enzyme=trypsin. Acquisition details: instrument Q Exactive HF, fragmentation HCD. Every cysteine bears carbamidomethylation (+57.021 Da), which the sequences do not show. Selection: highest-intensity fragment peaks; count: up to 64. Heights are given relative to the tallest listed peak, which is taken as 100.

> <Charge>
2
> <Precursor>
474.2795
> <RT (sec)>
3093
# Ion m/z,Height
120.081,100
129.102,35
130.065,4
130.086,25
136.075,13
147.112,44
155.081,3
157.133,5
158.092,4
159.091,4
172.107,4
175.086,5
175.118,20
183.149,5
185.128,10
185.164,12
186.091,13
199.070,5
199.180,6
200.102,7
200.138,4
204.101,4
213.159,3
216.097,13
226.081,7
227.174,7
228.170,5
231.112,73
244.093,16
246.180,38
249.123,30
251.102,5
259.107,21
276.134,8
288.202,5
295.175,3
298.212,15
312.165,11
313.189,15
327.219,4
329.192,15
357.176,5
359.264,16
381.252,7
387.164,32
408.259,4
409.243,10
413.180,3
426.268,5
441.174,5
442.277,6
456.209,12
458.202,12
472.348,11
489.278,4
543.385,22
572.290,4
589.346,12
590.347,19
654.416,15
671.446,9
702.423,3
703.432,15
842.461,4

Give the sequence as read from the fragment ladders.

For the precursor at m/z 474.2795 in charge state 2+, the neutral mass is 946.544 Da.

Starting from water plus a proton (19.018), the y series reads from the C-terminus:
y1 147.112: +128.094 = K
y2 246.180: +99.068 = V
y3 359.264: +113.084 = L/I
y4 472.348: +113.084 = L/I
y5 543.385: +71.037 = A
y6 671.446: +128.061 = Q
Between the last y ion and the whole peptide (MH+): 276.11 = a gap (could be E + F, in either order)

What the steps support is <276.11>QALLVK; they leave the rest open. I and L are not distinguished.

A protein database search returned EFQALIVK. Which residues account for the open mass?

276.11 = EF (calculated 276.111)
Its calculated mass is 946.549 Da, and the precursor gives 946.544.

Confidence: near certain
Fragment ions: 147.112 = y1 | 246.180 = y2 | 359.264 = y3 | 472.348 = y4 | 543.385 = y5 | 671.446 = y6 | 129.102 = y1-H2O | 130.086 = y1-NH3 | 228.170 = y2-H2O | 654.416 = y6-NH3 | 259.107 = b2-H2O | 387.164 = b3-H2O | 458.202 = b4-H2O | 249.123 = a2 | 157.133 = internal AL-CO | 172.107 = internal QA-CO | 185.128 = internal AL | 185.164 = internal IV-CO | 199.180 = internal LI-CO | 200.102 = internal QA | 213.159 = internal IV | 227.174 = internal LI | 276.134 = internal FQ | 298.212 = internal ALI | 313.189 = internal QAL | 426.268 = internal QALI | 120.081 = imm F